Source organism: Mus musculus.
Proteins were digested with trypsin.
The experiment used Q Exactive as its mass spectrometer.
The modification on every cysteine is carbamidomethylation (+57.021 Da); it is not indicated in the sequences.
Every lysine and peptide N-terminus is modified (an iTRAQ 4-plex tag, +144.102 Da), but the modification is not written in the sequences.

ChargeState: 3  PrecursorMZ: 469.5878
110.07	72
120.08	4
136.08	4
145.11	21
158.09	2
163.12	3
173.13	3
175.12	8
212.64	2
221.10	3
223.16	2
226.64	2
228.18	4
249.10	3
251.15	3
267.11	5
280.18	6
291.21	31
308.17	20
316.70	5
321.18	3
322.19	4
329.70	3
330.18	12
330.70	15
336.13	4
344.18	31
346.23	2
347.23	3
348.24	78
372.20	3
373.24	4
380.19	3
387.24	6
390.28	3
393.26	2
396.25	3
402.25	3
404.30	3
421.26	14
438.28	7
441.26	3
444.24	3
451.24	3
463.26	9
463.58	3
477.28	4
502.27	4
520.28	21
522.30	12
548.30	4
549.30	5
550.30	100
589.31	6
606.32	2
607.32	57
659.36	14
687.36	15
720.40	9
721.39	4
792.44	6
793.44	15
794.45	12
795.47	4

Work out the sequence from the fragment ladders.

For the precursor at m/z 469.5878 in charge state 3+, the neutral mass is 1405.742 Da.

Stepping through the y ions from the C-terminus, beginning from water plus a proton (19.018):
y1 291.21: +272.19 = K(+144.10)
y2 348.24: +57.03 = G
y3 463.26: +115.02 = D
y4 520.28: +57.02 = G
y5 607.32: +87.04 = S
y6 720.40: +113.08 = L/I
Gap between the last y ion and the whole peptide (MH+): 686.35 = residues not identified by this step

Reading the b ions from the N-terminus, with a proton (1.007) as the start:
b1 308.17: +307.16 = Y with the terminal +144.10
b2 421.26: +113.09 = L/I
b3 550.30: +129.04 = E
b4 687.36: +137.06 = H

We match the spectrum to YLEHLSGDGK, calculated mass 1405.745 Da. The steps do not tell L from I, so the letters chosen there are not shown by the ladders.

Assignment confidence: 0.99
Peaks accounted for:
- b3, 550.30
- y2, 348.24
- H immonium, 110.07
- y5, 607.32
- b4^2, 344.18
- y1, 291.21
- intact tag, 145.11
- y4, 520.28
- b1, 308.17
- b4, 687.36
- a4, 659.36
- b2, 421.26
- a3, 522.30
- y6, 720.40
- y3, 463.26
- a1, 280.18
- y5-H2O, 589.31
- int EH, 267.11
- Y immonium, 136.08
- y4-H2O, 502.27
- int EH-H2O, 249.10
- int HL, 251.15
- int LEH, 380.19
- b6^2, 444.24
- precursor-H2O^3, 463.58
- int HL-CO, 223.16
- a2, 393.26